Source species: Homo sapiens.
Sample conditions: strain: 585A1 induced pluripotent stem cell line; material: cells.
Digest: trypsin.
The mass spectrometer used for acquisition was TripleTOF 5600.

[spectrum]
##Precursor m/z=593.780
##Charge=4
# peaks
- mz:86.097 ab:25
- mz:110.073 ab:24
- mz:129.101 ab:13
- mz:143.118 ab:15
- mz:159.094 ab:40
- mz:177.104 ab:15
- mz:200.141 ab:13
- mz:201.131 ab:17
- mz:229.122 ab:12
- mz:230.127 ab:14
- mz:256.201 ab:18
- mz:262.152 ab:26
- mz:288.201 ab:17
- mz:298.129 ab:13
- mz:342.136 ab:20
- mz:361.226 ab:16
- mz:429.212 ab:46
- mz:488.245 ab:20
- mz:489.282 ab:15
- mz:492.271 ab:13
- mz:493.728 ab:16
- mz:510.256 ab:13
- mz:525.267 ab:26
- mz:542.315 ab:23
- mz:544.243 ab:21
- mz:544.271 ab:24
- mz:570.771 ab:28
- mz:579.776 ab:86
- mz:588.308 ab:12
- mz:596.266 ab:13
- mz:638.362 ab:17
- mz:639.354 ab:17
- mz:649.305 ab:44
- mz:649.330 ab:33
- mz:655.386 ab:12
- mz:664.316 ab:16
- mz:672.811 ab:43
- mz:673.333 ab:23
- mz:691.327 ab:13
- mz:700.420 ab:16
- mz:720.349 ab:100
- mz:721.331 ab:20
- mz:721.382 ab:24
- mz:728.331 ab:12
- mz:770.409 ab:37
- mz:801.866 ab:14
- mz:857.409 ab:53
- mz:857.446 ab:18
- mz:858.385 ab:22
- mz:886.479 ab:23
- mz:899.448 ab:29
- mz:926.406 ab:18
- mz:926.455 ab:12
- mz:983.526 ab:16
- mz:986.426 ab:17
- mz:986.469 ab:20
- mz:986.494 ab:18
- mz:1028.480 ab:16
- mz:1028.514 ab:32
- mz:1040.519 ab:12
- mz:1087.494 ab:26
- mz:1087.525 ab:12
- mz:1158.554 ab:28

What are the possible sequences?
AKLDNLDEEWATEHAC[+57.0215]QVSR [99%]

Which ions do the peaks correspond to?
86.097 -> immonium L/I, 110.073 -> immonium H, 159.094 -> immonium W, 200.141 -> b2, 262.152 -> y2, 361.226 -> y3, 429.212 -> y7^2+, 489.282 -> y4, 493.728 -> y8^2+, 525.267 -> b5-NH3, 544.243 -> y9^2+, 570.771 -> y10-H2O^2+, 579.776 -> y10^2+, 638.362 -> b6-NH3, 649.305 -> y5, 655.386 -> b6, 672.811 -> y11^2+, 720.349 -> y6, 728.331 -> y12-H2O^2+, 770.409 -> b7, 801.866 -> y13^2+, 857.409 -> y7, 899.448 -> b8, 986.469 -> y8, 1028.480 -> b9, 1087.494 -> y9, 1158.554 -> y10

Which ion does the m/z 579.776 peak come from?
m/z 579.776 is identified as y10^2+, representing the last 10 residues (ATEHACQVSR), charge 2+.

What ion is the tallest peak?
The peak at m/z 720.349 is y6: the last 6 residues (ACQVSR), charge 1+.